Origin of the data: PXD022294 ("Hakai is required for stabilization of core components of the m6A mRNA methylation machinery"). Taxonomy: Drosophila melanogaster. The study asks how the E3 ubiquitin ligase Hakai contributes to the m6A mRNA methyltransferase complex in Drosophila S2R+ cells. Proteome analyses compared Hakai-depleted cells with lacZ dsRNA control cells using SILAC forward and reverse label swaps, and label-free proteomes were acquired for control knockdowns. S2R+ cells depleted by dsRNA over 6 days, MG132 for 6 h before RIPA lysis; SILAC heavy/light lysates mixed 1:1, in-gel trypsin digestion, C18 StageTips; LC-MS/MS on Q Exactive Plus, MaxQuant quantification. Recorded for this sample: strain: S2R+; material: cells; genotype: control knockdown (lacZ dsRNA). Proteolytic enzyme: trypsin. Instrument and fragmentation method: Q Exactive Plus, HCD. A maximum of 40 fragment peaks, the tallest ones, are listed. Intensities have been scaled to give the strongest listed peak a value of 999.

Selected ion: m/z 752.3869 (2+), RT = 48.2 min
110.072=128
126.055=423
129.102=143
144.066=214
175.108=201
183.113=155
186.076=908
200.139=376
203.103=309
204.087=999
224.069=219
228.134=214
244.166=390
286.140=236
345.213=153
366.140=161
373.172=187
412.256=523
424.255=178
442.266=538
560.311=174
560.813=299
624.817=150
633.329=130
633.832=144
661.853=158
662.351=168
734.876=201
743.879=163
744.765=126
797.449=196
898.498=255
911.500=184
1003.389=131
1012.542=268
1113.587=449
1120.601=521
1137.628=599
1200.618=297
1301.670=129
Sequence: TTTSTNTNLQPTPK
Posterior probability: 0.99
PTMs: none
Calculated mass: 1502.7577 Da
Cleavages seen: 9 of 13
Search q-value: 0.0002
Source protein: Supporter of activation of yellow protein (e(y)3, Q9VWF2)
Position in protein: 979-992
Organism: Drosophila melanogaster
Measured neutral mass: 1502.759 Da
Ions assigned: 129.102 y(1)-H2O, 175.108 a(2), 203.103 b(2), 244.166 y(2), 286.140 b(3)-H2O, 345.213 y(3), 373.172 b(4)-H2O, 424.255 y(4)-H2O, 442.266 y(4), 743.879 precursor-NH3 2+, 797.449 y(7), 898.498 y(8), 1012.542 y(9), 1113.587 y(10), 1200.618 y(11), 1301.670 y(12)